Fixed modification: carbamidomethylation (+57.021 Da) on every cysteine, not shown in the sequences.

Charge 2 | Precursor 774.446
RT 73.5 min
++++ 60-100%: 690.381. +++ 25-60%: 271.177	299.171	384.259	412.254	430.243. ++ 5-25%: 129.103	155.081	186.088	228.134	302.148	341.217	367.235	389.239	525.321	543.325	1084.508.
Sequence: AGGLLIYGIPGFKLE - 90%
Mods: none; Calculated monoisotopic mass: 1546.8759 Da; Backbone bonds with an ion: 5 of 14; Protein match: Glutamate synthase (NADPH) small chain GltD (gltD, A0A0H3CCY2); Position in protein: 182-196; Taxon: Caulobacter vibrioides; Specificity: one end was not made by the enzyme; Stretches of unproven order: A1-G3, I6-I9, P10-F12, K13-E15
Peaks accounted for: y3 (389.239), y6 (690.381), b3 (186.088), b4 (299.171), b5 (412.254), a4 (271.177), a5 (384.259), int(PG) (155.081), int(GGL) (228.134), int(PGF) (302.148), int(GGLL) (341.217), int(PGFK) (430.243), int(PGFKL) (543.325)

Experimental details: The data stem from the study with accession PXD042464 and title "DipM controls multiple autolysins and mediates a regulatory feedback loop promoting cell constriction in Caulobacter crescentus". Species of origin: Caulobacter vibrioides. Formaldehyde-crosslinked cells grown in M2G with xylose were lysed (French press, Triton X-100), anti-FLAG magnetic bead pull-down, on-bead trypsin digestion, C18 cleanup, LC-MS/MS on Q Exactive Plus. Conditions of this sample: strain: NA1000 derivative; material: cells; extract: anti-FLAG co-immunoprecipitation after formaldehyde crosslinking. Proteolysis was carried out with trypsin. For these measurements the instrument was Q Exactive Plus and fragmentation was done by HCD.